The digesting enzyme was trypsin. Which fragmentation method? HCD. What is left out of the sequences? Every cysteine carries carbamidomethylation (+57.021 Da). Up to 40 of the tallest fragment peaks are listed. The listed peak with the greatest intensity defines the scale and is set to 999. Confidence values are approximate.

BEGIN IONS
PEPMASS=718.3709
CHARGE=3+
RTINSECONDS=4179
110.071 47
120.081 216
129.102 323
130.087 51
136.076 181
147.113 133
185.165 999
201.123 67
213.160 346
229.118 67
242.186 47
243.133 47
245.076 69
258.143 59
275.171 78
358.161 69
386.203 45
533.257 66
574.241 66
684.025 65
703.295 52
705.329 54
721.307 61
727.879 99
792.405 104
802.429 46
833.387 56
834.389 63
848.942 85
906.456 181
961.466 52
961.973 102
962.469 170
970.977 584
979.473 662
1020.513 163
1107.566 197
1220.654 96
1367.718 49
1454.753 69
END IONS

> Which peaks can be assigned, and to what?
[(147.113, "y1 +K"), (275.171, "y2 +Q"), (533.257, "y4 +EE"), (979.473, "y8"), (1107.566, "y9 +K"), (1220.654, "y10 +L"), (1367.718, "y11 +F"), (1454.753, "y12 +S"), (727.879, "y12 2+"), (792.405, "y13 2+ +E"), (848.942, "y14 2+ +L"), (906.456, "y15 2+ +D"), (970.977, "y16 2+ +E"), (1020.513, "y17 2+ +V"), (213.160, "b2 +LV"), (129.102, "y1-H2O"), (130.087, "y1-NH3"), (258.143, "y2-NH3"), (386.203, "y3-H2O"), (961.466, "y8-H2O"), (961.973, "y16-H2O 2+"), (962.469, "y16-NH3 2+"), (185.165, "a2"), (201.123, "int(VE-CO)"), (229.118, "int(VE)"), (242.186, "int(LK)"), (243.133, "int(LE)"), (245.076, "int(ED)"), (358.161, "int(EDL)"), (120.081, "immonium F"), (136.076, "immonium Y")]

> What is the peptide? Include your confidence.
LVEDLESFLKPYSVEEQK (prob. 99%)

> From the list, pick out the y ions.
y1, y2, y4, y8, y9, y10, y11, y12, y13, y14, y15, y16 and y17.